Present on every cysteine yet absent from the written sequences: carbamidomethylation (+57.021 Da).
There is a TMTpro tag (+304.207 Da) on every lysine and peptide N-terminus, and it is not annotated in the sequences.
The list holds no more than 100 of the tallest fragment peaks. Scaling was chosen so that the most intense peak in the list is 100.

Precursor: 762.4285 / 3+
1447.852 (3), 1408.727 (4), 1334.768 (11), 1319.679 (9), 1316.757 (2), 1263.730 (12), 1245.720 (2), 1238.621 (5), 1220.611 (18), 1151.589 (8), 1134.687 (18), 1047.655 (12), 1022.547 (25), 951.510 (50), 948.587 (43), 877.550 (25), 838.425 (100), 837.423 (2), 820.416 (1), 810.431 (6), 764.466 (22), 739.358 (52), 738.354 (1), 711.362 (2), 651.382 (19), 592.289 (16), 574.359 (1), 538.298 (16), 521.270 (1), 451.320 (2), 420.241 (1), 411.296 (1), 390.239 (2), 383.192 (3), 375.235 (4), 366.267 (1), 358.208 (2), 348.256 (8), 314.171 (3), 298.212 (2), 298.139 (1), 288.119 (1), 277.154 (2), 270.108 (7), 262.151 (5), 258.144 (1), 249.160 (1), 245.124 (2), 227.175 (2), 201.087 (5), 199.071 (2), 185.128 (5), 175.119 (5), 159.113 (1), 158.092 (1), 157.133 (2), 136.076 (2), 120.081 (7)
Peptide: DGDFVLAESVAILLYLSR
Conf.: 99%
Modified residues: only the fixed ones
Formula: C99[13C]7H170N22[15N]2O31
Error: -0.1 ppm
Matched intensity: 96%
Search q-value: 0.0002
Identified fragments:
imm(F): 120.081
imm(Y): 136.076
internal-LA-28: 157.133
y1-17: 158.092
y1: 175.119
internal-LA: 185.128
internal-AE: 201.087
internal-IL: 227.175
y2-17: 245.124
internal-LY-28: 249.160
internal-SVA: 258.144
y2: 262.151
internal-AES-18: 270.108
internal-LY: 277.154
internal-AES: 288.119
internal-AIL: 298.212
internal-LAE: 314.171
y3-17: 358.208
y3: 375.235
internal-LLY: 390.239
internal-AILL: 411.296
b1: 420.241
y4-17: 521.270
y4: 538.298
b3: 592.289
y5: 651.382
a4: 711.362
b4: 739.358
y6: 764.466
a5: 810.431
b5-18: 820.416
b5: 838.425
y7: 877.550
y8: 948.587
b6: 951.510
b7: 1022.547
y9: 1047.655
y10: 1134.687
b8: 1151.589
b9-18: 1220.611
b9: 1238.621
y11-18: 1245.720
y11: 1263.730
y12-18: 1316.757
b10-18: 1319.679
y12: 1334.768
b11: 1408.727
y13: 1447.852

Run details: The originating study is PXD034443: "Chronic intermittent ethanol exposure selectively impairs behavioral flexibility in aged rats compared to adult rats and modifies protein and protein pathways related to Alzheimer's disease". Source organism: Rattus norvegicus. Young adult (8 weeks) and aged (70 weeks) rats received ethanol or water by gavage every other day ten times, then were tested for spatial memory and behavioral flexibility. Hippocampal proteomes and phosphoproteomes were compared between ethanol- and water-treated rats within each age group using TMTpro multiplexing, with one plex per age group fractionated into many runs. The digest was prepared with trypsin. The mass spectrometer was Q Exactive HF.